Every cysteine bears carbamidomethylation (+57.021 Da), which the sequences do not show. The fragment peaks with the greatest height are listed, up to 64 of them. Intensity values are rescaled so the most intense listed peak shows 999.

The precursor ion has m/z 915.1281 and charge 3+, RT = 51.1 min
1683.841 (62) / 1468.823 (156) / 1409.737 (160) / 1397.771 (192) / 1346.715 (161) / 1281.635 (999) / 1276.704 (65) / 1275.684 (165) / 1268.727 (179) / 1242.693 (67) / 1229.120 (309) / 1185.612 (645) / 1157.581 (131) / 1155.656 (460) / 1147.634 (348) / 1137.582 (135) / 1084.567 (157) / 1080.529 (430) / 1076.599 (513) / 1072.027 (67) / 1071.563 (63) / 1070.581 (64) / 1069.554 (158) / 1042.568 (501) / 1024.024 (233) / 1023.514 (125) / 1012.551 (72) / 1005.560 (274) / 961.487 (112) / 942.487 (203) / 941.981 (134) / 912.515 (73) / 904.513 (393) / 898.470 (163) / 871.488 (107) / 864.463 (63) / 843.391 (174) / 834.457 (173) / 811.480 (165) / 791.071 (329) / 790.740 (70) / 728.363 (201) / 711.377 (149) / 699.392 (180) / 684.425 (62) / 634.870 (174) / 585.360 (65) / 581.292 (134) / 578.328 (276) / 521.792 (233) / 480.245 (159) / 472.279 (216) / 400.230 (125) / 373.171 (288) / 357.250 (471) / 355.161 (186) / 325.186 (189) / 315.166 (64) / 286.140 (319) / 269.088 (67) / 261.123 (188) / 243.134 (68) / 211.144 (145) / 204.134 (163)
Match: ADVSPINYSLCLKPDLLDFTFEGK at M+1
Reliability: highly likely
PTMs: only the fixed ones; Molecular formula: C125H192N28O39S; Calculated monoisotopic mass: 2741.3622 Da; Intensity explained: 42%; Bonds covered: 14 of 23; Precursor neutral mass: 2742.362 Da (M+1 peak)
Assigned peaks: 204.134: y2, 286.140: b3, 315.166: y3-18, 325.186: internal-PIN, 355.161: b4-18, 373.171: b4, 480.245: y4, 581.292: y5, 728.363: y6, 843.391: y7, 898.470: y15^2+, 941.981: y16^2+, 942.487: y16^2+ isotope, 1023.514: y17^2+, 1024.024: y17^2+ isotope, 1069.554: y9, 1072.027: y18-17^2+, 1080.529: y18^2+, 1185.612: y20^2+, 1229.120: y21^2+, 1281.635: y11, 1409.737: y12

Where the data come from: Sample origin: Homo sapiens. Sample details: run type: fraction series; strain: MHCC97H; material: cells; health: hepatocellular carcinoma; method: Q Exactive, data-dependent LC-MS/MS; fraction: fraction 14. Fragmentation type: HCD.